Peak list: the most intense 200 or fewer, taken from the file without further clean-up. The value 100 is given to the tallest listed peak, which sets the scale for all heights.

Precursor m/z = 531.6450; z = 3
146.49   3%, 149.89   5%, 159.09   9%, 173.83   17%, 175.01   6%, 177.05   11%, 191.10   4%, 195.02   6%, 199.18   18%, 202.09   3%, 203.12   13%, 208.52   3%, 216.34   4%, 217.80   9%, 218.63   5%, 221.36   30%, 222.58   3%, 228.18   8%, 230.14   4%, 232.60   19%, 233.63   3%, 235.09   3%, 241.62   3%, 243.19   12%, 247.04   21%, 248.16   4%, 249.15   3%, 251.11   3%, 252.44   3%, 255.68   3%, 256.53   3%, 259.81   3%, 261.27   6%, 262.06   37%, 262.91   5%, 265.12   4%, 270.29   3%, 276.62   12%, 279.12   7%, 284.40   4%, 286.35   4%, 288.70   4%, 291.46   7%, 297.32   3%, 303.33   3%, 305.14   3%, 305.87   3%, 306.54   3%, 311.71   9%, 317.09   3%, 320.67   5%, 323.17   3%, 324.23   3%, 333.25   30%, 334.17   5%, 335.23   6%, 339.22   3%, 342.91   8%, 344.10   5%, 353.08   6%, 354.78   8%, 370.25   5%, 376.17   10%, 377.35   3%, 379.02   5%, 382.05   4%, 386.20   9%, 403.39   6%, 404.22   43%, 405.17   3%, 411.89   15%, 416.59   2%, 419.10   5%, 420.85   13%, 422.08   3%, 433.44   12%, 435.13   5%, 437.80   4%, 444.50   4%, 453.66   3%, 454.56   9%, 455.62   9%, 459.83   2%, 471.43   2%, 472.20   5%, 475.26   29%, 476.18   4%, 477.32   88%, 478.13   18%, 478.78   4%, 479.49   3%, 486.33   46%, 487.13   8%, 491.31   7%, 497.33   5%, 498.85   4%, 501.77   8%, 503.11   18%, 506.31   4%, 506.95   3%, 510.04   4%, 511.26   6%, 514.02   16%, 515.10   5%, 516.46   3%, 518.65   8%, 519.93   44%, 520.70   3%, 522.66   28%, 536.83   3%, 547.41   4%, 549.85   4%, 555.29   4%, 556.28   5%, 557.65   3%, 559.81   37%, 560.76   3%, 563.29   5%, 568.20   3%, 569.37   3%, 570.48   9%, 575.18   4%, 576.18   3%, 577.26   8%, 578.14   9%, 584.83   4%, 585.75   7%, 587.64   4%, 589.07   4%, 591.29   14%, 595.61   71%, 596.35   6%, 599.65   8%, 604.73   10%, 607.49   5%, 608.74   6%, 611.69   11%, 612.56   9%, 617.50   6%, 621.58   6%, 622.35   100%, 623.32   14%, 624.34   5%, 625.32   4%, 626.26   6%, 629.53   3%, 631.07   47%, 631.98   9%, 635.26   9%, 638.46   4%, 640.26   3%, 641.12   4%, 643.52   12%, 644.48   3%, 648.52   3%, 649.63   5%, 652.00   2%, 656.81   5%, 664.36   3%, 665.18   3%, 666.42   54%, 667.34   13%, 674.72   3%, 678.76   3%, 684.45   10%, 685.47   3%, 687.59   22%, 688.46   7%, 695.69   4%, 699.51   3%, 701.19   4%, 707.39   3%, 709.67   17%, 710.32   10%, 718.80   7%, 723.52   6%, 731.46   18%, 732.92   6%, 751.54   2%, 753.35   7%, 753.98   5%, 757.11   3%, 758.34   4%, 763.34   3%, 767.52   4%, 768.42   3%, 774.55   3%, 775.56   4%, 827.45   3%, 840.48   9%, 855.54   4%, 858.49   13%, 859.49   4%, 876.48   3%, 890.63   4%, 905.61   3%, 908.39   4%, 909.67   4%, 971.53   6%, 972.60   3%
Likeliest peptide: [+229.1629]-ELLVSSIFAAASR
How sure: 99%
PTMs: a TMT 6/10/11-plex tag on the N-terminus
Formula: C69[13C]4H122N17[15N]O21
Theoretical neutral mass: 1591.9136 Da
Matched intensity: 38%
Backbone bonds with an ion: 8 of 12
From protein: Rho GTPase-activating protein 21 (ARHGAP21, Q5T5U3)
Residues: 1407-1419
Organism: Homo sapiens
Neutral mass: 1591.913 Da
Residues the ladder does not order: E1-V4, S12-R13
Explained peaks: 622.35 = y6 | 477.32 = b7-H2O++ | 595.61 = b9++ | 666.42 = b11++ or b4-H2O | 631.07 = b10++ | 486.33 = b7++ | 404.22 = y4 | 559.81 = b8++ | 262.06 = y2 | 333.25 = y3 | 475.26 = y5 | 411.89 = y8++ | 623.32 = y6 iso1 | 420.85 = b6-H2O++ | 858.49 = b6 | 684.45 = b4 | 311.71 = y6++ | 386.20 = y4-H2O or b5++ | 840.48 = b6-H2O | 859.49 = b6 iso1 | 476.18 = y5 iso1 | 405.17 = y4 iso1 | 685.47 = b4 iso1

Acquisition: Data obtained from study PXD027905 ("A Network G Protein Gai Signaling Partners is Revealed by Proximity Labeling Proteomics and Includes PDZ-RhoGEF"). Species sampled: Homo sapiens. The proteins underwent trypsin digestion. The fragmentation method was CID, and the measurements were made on Orbitrap Fusion. Fragment masses are of low resolution, good to about 0.5 m/z.